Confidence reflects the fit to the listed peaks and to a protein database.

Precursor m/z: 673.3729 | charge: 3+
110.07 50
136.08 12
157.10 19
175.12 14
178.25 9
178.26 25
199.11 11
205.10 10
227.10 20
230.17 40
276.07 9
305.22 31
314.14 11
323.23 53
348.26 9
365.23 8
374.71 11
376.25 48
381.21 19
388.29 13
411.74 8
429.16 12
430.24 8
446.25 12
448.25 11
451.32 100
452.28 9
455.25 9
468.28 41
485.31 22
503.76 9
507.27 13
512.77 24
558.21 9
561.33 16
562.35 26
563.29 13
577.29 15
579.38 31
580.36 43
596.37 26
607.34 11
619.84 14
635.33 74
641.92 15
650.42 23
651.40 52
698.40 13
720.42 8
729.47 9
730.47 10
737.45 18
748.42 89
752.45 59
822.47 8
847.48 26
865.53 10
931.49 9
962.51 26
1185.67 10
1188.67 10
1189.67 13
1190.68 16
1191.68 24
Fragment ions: 451.32 y1 +K[TMTpro], 580.36 y2 +E, 651.40 y3 +A, 752.45 y4 +T, 865.53 y5 +L, 596.37 b2 +YK[TMTpro], 822.47 b4 +PE, 411.74 b4 2+, 455.25 b5 2+ +S, 512.77 b6 2+ +D, 577.29 b7 2+ +E, 562.35 y2-H2O, 446.25 b5-H2O 2+, 503.76 b6-H2O 2+, 314.14 internal PES, 429.16 internal PESD, 558.21 internal PESDE, 136.08 imm(Y), 305.22 cleaved tag
Matches:
1. YK[TMTpro]PESDELTAEK[TMTpro]	confident
Modified residues: a TMTpro tag on K2 and a TMTpro tag on K12
Calculated mass: 2017.0865 Da
Mass error: +5.1 ppm
Explained intensity: 33%
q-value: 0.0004
Neutral mass: 2017.097 Da

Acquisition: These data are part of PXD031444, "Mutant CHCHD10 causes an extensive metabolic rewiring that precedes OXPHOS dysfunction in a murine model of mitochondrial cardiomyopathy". Sample species: Mus musculus. Experimental condition: material: heart. The digest was prepared with trypsin. MS instrument: Orbitrap Fusion Lumos | fragmentation: HCD.